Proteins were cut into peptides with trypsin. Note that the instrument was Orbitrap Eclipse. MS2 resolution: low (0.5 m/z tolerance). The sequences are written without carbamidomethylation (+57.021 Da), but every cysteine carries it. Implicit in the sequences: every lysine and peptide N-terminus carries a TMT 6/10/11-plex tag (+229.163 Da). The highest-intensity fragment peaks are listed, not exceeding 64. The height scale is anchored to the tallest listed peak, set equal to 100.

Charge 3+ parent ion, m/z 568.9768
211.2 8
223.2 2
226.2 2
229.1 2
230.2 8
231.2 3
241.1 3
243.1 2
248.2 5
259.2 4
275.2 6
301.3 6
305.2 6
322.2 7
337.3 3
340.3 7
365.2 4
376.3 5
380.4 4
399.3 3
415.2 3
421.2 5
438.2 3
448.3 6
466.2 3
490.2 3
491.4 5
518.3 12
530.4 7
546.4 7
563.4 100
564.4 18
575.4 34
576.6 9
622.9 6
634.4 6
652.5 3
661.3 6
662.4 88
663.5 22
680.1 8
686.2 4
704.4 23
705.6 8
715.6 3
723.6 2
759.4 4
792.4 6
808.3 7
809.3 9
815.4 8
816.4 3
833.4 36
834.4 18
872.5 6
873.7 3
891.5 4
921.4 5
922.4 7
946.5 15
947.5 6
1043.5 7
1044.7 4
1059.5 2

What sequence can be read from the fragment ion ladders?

Since the precursor at m/z 568.9768 has charge 3+, its neutral mass is 1703.909 Da.

y series read C-terminus first; origin at water plus a proton (19.018):
y2 322.2: +303.2 = a gap that could be F + R, or M(+15.99) + R
y3 421.2: +99.0 = V
y4 518.3: +97.1 = P
y5 575.4: +57.1 = G
y6 704.4: +129.0 = E
y7 833.4: +129.0 = E
y8 946.5: +113.1 = L/I
y9 1043.5: +97.0 = P
Going from the last y ion to the whole peptide (MH+): 661.4 = a gap, left open

b series from the N-terminal end, starting value H+ (1.007):
b1 301.3: +300.3 = A with the terminal +229.16
b2 448.3: +147.0 = F
b4 662.4: +214.1 = a gap that could be D + V, or L/I + T
b5 759.4: +97.0 = P
b6 872.5: +113.1 = L/I

These steps get as far as AF[214.1 Da]PLEEGPV[303.2 Da], leaving the gaps open. Mass does not tell L from I, so L stands for either.

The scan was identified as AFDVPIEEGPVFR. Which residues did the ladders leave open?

DV accounts for the 214.1 gap (calc. 214.095).
FR accounts for the 303.2 gap (calc. 303.170).
The whole peptide comes to 1703.909 Da, against 1703.909 measured.

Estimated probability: 99%
Marked peaks: y3(2+) (211.2) | b1 (301.3) | y2-17 (305.2) | y2 (322.2) | y3 (421.2) | b2 (448.3) | y4 (518.3) | y5 (575.4) | y5 iso1 (576.6) | b4 (662.4) | b4 iso1 (663.5) | y6 (704.4) | y6 iso1 (705.6) | b5 (759.4) | y7 (833.4) | y7 iso1 (834.4) | b6 (872.5) | b6 iso1 (873.7) | y8 (946.5) | y8 iso1 (947.5) | y9 (1043.5) | y9 iso1 (1044.7)